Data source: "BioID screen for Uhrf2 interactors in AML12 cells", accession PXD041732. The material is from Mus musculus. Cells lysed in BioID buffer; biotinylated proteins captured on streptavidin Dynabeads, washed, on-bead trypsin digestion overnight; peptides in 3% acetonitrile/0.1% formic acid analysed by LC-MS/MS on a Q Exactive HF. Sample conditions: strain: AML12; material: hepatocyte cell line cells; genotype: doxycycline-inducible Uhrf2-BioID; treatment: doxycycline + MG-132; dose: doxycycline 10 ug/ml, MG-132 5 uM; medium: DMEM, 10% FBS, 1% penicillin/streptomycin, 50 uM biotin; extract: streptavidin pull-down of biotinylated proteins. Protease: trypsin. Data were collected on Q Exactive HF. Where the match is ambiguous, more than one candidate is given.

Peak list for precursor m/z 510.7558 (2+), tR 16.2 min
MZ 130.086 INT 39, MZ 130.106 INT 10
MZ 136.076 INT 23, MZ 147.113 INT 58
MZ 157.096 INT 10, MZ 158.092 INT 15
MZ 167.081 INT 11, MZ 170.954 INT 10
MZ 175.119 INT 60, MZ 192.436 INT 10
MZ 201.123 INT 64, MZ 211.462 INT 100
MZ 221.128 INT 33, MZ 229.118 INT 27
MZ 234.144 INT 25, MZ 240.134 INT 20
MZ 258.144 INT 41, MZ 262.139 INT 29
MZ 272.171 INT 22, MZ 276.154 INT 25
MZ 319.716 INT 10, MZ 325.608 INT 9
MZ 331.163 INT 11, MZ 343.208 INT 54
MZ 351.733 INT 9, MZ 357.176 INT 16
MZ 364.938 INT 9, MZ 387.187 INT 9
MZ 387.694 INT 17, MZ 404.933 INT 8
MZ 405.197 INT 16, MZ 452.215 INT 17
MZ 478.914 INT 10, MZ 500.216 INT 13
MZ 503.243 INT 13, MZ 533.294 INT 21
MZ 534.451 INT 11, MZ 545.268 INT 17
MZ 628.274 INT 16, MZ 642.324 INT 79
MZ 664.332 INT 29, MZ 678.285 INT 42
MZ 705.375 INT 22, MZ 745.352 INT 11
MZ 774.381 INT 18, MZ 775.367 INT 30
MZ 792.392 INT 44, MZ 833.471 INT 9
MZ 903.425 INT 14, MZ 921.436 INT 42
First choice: VEQMKEEK (very strong, 99%)
Mods: none
Chemical formula: C42H73N11O16S
Monoisotopic mass: 1019.4957 Da
Precursor mass error: +1.3 ppm
Intensity explained: 43%
Source protein: Inner centromere protein (Incenp, Q9WU62)
Order taken from the database: none
Annotation:
| m/z | ion |
|---|---|
| 147.113 | y1 +K |
| 276.154 | y2 +E |
| 405.197 | y3 +E |
| 533.294 | y4 +K |
| 664.332 | y5 +M |
| 792.392 | y6 +Q |
| 921.436 | y7 +E |
| 229.118 | b2 +VE |
| 357.176 | b3 +Q |
| 745.352 | b6 +MKE |
| 130.086 | y1-NH3 |
| 258.144 | y2-H2O |
| 387.187 | y3-H2O |
| 774.381 | y6-H2O |
| 775.367 | y6-NH3 |
| 387.694 | y6-H2O++ |
| 903.425 | y7-H2O |
| 452.215 | y7-H2O++ |
| 201.123 | a2 |